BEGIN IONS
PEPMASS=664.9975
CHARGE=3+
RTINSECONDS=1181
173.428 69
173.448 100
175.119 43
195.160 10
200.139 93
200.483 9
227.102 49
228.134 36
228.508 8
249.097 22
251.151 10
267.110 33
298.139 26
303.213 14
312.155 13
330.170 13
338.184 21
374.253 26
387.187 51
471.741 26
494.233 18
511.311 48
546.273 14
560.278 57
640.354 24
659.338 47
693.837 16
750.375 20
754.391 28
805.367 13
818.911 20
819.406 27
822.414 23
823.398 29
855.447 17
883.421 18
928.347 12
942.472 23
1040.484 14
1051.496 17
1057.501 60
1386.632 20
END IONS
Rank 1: NIEHLDTIDSTNEHAKR, very strong, 99%
Mods: none
Cleavages seen: 14 of 16
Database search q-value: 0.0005
Protein: Bifunctional ligase/repressor BirA (birA, Q181F8)
Location: 82-98
Organism: Clostridioides difficile
Precursor neutral mass: 1991.971 Da
Fragment ions: 200.139 (a2) | 1057.501 (y9) | 511.311 (y4) | 175.119 (y1) | 228.134 (b2) | 267.110 (int. EH) | 823.398 (b7) | 754.391 (y6) | 819.406 (y14^2+ isotope) | 471.741 (y8^2+) | 374.253 (y3) | 640.354 (y5) | 942.472 (y8) | 249.097 (int. EH-H2O) | 750.375 (y13^2+) | 818.911 (y14^2+) | 883.421 (y15^2+) | 494.233 (b4) | 1051.496 (b9) | 855.447 (y7) | 693.837 (y12^2+) | 303.213 (y2) | 546.273 (y14^3+) | 1040.484 (y9-NH3) | 251.151 (int. HL)

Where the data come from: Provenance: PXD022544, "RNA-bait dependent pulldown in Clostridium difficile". Origin (species): Clostridioides difficile 630. Sample conditions: strain: 630; material: cell lysate; extract: RNA-bait pull-down eluate (streptavidin beads). The peptides result from digestion with trypsin. Spectra from Orbitrap Fusion, fragmentation method HCD.